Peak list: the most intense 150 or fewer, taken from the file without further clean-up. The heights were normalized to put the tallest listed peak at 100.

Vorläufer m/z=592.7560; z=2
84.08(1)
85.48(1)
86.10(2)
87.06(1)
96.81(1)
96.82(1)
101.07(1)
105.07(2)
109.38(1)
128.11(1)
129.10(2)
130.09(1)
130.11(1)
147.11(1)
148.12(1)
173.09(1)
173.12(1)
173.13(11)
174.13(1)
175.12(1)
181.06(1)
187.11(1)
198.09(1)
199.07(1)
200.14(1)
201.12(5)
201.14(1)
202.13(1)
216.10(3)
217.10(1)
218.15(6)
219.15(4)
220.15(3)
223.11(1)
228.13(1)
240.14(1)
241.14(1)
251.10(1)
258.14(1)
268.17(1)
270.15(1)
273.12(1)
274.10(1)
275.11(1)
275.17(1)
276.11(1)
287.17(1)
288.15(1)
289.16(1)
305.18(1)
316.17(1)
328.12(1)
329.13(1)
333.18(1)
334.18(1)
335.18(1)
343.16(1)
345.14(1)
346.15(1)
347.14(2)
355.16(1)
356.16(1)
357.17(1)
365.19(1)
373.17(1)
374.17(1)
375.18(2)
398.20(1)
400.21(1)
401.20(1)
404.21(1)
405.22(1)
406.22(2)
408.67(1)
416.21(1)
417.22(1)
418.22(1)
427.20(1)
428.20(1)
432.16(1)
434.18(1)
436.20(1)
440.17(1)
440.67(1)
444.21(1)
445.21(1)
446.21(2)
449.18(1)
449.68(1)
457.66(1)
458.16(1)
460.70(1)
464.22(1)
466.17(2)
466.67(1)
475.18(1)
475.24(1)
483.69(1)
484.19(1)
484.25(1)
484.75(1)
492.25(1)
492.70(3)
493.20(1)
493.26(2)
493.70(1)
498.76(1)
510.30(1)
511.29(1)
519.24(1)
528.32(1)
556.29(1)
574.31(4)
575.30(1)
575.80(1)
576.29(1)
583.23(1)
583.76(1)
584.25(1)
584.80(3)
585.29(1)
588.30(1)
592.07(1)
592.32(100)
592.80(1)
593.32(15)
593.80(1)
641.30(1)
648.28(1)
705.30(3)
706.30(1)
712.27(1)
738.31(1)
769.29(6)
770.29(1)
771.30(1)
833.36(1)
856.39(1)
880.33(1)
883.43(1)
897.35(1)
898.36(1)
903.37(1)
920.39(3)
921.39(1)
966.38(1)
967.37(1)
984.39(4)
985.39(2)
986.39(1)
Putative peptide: SISQGEM(+15.99)M(+15.99)NR, probability 99%
Modifications: oxidation on M7 and oxidation on M8 | Molecular formula: C44H77N15O19S2 | Calculated mass: 1183.4962 Da | Bonds covered: 8 of 9 | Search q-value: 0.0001 | Order not fixed by the main ion series: S1-I2
Peak labels: 173.13 = a2, 769.29 = y6, 201.12 = b2, 984.39 = y8, 492.70 = y8++, 920.39 = y8-CH4SO, 705.30 = y6-CH4SO, 86.10 = imm(L/I), 985.39 = y8 isotope, 770.29 = y6 isotope, 175.12 = y1, 583.23 = y4, 449.18 = y7++, 440.67 = y7-NH3++, 897.35 = y7, 921.39 = y8-CH4SO isotope, 712.27 = y5, 440.17 = y7-H2O++, 519.24 = y4-CH4SO, 493.20 = y8++ isotope, 288.15 = b3, 101.07 = imm(Q), 174.13 = a2 isotope, 289.16 = y2, 416.21 = b4, 706.30 = y6-CH4SO isotope, 87.06 = imm(N), 648.28 = y5-CH4SO, 436.20 = y3, 484.19 = y8-NH3++, 483.69 = y8-H2O++, 460.70 = y8-CH4SO++, 880.33 = y7-NH3, 771.30 = y6 2nd isotope, 986.39 = y8 2nd isotope, 398.20 = b4-H2O, 273.12 = internal-SQG, 493.70 = y8++ 2nd isotope, 270.15 = b3-H2O, 202.13 = b2 isotope, 966.38 = y8-H2O, 449.68 = y7++ isotope

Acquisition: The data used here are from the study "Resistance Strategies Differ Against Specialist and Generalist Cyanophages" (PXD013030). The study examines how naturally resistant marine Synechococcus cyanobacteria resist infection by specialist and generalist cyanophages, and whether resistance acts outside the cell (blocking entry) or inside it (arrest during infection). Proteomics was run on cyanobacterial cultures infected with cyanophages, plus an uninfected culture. Sample details: organism: Synechococcus; treatment: uninfected. Proteins were proteolysed with trypsin. Instrument and fragmentation method: Q Exactive, HCD.